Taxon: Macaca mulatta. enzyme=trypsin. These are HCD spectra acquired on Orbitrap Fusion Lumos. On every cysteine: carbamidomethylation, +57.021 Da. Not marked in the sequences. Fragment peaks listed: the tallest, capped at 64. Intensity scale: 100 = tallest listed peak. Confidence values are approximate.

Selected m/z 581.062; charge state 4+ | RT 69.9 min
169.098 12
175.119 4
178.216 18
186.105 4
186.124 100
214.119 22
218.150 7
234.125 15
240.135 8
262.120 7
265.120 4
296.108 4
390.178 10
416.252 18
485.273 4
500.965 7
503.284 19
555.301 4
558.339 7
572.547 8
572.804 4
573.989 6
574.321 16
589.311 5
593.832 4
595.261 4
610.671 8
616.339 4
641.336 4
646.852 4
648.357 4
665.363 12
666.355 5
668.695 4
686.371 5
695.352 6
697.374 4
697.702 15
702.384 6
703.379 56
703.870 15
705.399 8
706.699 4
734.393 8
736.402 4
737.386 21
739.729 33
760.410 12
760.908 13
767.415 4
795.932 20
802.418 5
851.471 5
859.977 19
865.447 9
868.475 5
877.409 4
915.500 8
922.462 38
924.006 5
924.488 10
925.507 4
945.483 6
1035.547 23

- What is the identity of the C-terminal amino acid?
  K (lysine).

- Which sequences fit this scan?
  NVNFQKAINEKLGQYASPTAK
Probability correct: 0.99

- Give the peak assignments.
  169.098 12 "unknown"
175.119 4 "unknown"
178.216 18 "unknown"
186.105 4 "unknown"
186.124 100 "a_2"
214.119 22 "b_2"
218.150 7 "y_2"
234.125 15 "internal-NF-CO"
240.135 8 "unknown"
262.120 7 "internal-NF"
265.120 4 "unknown"
296.108 4 "unknown"
390.178 10 "internal-NFQ"
416.252 18 "y_4"
485.273 4 "y_5-H2O"
500.965 7 "unknown"
503.284 19 "y_5"
555.301 4 "unknown"
558.339 7 "unknown"
572.547 8 "unknown"
572.804 4 "unknown"
573.989 6 "unknown"
574.321 16 "y_6"
589.311 5 "unknown"
593.832 4 "unknown"
595.261 4 "unknown"
610.671 8 "unknown"
616.339 4 "y_17³⁺"
641.336 4 "unknown"
646.852 4 "y_12²⁺"
648.357 4 "unknown"
665.363 12 "y_18³⁺"
666.355 5 "unknown"
668.695 4 "unknown"
686.371 5 "unknown"
695.352 6 "y_13-NH3²⁺"
697.374 4 "unknown"
697.702 15 "unknown"
702.384 6 "unknown"
703.379 56 "y_19³⁺"
703.870 15 "y_13²⁺"
705.399 8 "unknown"
706.699 4 "unknown"
734.393 8 "unknown"
736.402 4 "y_20³⁺"
737.386 21 "y_7"
739.729 33 "unknown"
760.410 12 "y_14²⁺"
760.908 13 "y_14²⁺ isotope"
767.415 4 "unknown"
795.932 20 "y_15²⁺"
802.418 5 "b_7"
851.471 5 "y_16-NH3²⁺"
859.977 19 "y_16²⁺"
865.447 9 "y_8"
868.475 5 "unknown"
877.409 4 "unknown"
915.500 8 "b_8"
922.462 38 "y_9"
924.006 5 "y_17²⁺"
924.488 10 "unknown"
925.507 4 "unknown"
945.483 6 "unknown"
1035.547 23 "y_10"